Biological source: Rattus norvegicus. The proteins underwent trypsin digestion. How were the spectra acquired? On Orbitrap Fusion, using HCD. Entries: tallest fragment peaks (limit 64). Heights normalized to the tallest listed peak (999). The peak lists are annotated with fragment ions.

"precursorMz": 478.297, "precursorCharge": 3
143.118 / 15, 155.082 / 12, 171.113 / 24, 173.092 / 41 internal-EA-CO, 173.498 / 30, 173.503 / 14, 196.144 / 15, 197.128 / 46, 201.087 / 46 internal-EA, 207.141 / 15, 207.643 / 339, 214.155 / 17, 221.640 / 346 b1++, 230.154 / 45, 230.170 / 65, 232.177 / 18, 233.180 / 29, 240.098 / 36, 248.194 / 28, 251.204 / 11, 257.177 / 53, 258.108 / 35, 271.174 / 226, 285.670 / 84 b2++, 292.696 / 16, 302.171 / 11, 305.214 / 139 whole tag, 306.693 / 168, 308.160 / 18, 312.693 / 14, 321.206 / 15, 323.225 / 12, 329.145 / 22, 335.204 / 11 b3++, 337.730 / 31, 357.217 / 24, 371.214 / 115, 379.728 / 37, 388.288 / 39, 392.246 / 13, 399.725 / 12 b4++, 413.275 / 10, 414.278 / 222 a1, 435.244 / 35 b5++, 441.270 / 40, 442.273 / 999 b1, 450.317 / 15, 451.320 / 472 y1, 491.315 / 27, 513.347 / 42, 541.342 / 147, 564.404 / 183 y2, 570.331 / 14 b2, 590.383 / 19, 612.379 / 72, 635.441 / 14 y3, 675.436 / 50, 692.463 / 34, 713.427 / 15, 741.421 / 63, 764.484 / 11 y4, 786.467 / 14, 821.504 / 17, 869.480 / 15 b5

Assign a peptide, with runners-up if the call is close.
(tmtpro)-HQVEALK(tmtpro) (0.99)

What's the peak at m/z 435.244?
What appears at m/z 435.244 is b5++, namely the first 5 residues (HQVEA), charge 2+.